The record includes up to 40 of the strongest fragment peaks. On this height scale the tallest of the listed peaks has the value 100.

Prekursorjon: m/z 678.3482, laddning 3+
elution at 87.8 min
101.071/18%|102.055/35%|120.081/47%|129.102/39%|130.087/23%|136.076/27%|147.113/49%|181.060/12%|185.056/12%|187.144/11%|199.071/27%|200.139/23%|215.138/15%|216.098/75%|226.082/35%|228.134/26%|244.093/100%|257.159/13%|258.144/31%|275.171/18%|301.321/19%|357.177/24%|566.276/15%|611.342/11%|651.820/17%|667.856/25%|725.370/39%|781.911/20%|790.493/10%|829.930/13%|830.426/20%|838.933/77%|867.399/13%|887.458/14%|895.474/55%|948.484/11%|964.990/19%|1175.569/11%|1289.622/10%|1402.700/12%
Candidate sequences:
1. NEINIDTLARDEFNLQK - highly likely
Elemental formula: C87H141N25O31; Calculated mass: 2032.0225 Da; Source protein: ER membrane protein complex subunit 1 (Emc1, Q8C7X2); Position in protein: 522-538; Taxon: Mus musculus; Observed mass: 2032.023 Da; Residues whose order the peaks leave open: N1-E2, T7-L15
Labelled peaks: Q immonium at 101.071; E immonium at 102.055; F immonium at 120.081; y(1)-H2O+ at 129.102; y(1)-NH3+ at 130.087; y(1)+ at 147.113; TL-CO internal at 187.144; IN-CO internal at 200.139; TL internal at 215.138; a(2)+ at 216.098; b(2)-H2O+ at 226.082; IN internal at 228.134; b(2)+ at 244.093; y(2)-H2O+ at 257.159; y(2)-NH3+ at 258.144; y(2)+ at 275.171; b(3)+ at 357.177; y(11)++ at 667.856; y(12)++ at 725.370; y(13)++ at 781.911; y(14)-H2O++ at 829.930; y(14)-NH3++ at 830.426; y(14)++ at 838.933; y(15)++ at 895.474

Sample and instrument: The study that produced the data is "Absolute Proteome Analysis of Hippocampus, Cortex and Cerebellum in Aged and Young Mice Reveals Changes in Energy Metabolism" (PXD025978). The sample under study is from Mus musculus. The sample: strain: C57BL/10J; extract: SDS lysate, MED FASP LysC and trypsin digest. Enzyme: trypsin. MS2 spectra: HCD, acquired on Q Exactive HF.